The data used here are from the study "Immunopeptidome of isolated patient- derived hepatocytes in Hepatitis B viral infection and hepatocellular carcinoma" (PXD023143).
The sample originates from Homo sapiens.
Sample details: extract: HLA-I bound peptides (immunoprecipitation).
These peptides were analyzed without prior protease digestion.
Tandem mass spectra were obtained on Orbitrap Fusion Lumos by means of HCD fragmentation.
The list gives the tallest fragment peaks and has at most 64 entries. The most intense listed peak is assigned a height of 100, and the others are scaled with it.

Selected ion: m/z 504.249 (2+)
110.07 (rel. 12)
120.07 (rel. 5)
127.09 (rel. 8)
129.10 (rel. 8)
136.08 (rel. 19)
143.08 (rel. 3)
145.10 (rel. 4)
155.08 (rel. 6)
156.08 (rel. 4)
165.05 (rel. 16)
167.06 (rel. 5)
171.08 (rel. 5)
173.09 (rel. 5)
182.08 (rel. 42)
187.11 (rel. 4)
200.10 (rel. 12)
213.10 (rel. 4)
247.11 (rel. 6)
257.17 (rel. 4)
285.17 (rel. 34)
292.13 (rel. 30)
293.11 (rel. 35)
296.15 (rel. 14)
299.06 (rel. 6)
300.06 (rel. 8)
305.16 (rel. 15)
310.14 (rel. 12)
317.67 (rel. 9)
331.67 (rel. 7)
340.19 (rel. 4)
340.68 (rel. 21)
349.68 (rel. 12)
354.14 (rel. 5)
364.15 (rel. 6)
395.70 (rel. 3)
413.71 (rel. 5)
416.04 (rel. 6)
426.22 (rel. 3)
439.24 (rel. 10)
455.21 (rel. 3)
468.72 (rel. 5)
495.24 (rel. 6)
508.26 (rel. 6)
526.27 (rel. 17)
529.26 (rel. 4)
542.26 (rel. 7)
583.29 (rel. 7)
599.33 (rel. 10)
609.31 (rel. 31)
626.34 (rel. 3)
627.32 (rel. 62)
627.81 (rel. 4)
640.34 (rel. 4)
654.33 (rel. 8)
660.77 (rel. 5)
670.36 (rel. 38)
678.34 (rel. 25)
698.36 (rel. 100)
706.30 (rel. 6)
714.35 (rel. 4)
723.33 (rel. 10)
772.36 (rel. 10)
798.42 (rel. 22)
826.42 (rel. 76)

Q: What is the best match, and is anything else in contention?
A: RQPGSTAQY, firm

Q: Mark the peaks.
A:
ion	m/z
y1	182.08
y2	310.14
y7	723.33
b2	285.17
b4	439.24
b5	526.27
b6	627.32
b7	698.36
b7++	349.68
b8	826.42
b8++	413.71
y2-H2O	292.13
y2-NH3	293.11
y3-NH3	364.15
y7-NH3	706.30
b5-H2O	508.26
b6-H2O	609.31
b6-H2O++	305.16
b7-H2O++	340.68
a2	257.17
a6	599.33
a7	670.36
a8	798.42
prec-H2O++	495.24
internal PG-CO	127.09
internal TA-CO	145.10
internal PG	155.08
internal TA	173.09
internal AQ	200.10
internal PGSTAQ	542.26
Y immonium	136.08

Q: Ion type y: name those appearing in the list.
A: y1, y2 and y7.